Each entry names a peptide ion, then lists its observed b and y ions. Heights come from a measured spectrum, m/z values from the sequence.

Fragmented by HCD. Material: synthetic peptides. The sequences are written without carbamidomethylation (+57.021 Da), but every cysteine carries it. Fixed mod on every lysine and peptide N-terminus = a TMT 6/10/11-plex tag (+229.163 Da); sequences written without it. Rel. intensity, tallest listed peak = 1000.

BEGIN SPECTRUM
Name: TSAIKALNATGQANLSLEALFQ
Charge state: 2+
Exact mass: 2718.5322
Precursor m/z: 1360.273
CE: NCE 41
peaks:
"147.076","300" (y1);
"294.145","230" (y2);
"331.218","230" (b1);
"418.250","200" (b2);
"489.287","480" (b3);
"602.371","300" (b4);
"743.953","330" (b11++);
"807.983","1000" (b12++);
"843.501","600" (b13++);
"900.523","890" (b14++);
"957.065","210" (b15++);
"959.629","470" (b5);
"1000.581","170" (b16++);
"1030.666","260" (b6);
"1143.750","170" (b7);
"1257.793","220" (b8);
"1328.830","80" (b9)
END SPECTRUM

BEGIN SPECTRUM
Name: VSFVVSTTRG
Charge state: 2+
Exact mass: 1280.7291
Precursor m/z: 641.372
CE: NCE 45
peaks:
"232.140","110" (y2);
"329.239","430" (b1);
"333.188","180" (y3);
"416.271","540" (b2);
"434.236","100" (y4);
"521.268","70" (y5);
"563.339","1000" (b3);
"620.336","130" (y6);
"662.407","950" (b4);
"719.405","110" (y7);
"761.476","230" (b5);
"848.508","90" (b6);
"866.473","70" (y8);
"953.505","250" (y9)
END SPECTRUM

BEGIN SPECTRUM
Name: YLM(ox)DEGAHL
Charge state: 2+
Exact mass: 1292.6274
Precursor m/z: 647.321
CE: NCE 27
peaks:
"269.161","690" (y2);
"340.198","50" (y3);
"393.234","50" (b1);
"397.219","130" (y4);
"506.318","30" (b2);
"526.262","240" (y5);
"581.774","1000" (b8++);
"641.289","10" (y6);
"653.353","30" (b3);
"768.380","180" (b4);
"897.423","60" (b5);
"901.408","10" (y8);
"954.444","60" (b6);
"1025.481","350" (b7)
END SPECTRUM

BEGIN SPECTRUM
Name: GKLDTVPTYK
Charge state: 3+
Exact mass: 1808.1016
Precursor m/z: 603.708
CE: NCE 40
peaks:
"287.192","10" (b1);
"322.728","30" (b2++);
"369.223","40" (y4++);
"376.276","200" (y1);
"379.270","20" (b3++);
"436.784","1000" (b4++);
"487.308","350" (b5++);
"536.842","140" (b6++);
"539.339","240" (y2);
"585.368","20" (b7++);
"635.892","30" (b8++);
"640.387","180" (y3);
"644.450","30" (b2);
"737.440","630" (y4);
"757.534","20" (b3);
"836.508","30" (y5);
"872.561","160" (b4);
"937.556","70" (y6);
"973.608","100" (b5);
"1052.583","20" (y7);
"1072.677","60" (b6);
"1165.667","10" (y8)
END SPECTRUM

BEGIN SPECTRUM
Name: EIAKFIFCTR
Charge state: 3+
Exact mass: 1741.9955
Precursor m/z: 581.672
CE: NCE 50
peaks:
"175.119","710" (y1);
"276.167","190" (y2);
"359.213","1000" (b1);
"436.197","110" (y3);
"450.800","830" (b4++);
"472.297","500" (b2);
"524.334","350" (b5++);
"543.334","380" (b3);
"580.876","60" (b6++);
"583.266","170" (y4);
"636.360","20" (y8++);
"654.410","20" (b7++);
"696.350","110" (y5);
"734.425","30" (b8++);
"843.418","120" (y6);
"900.592","20" (b4)
END SPECTRUM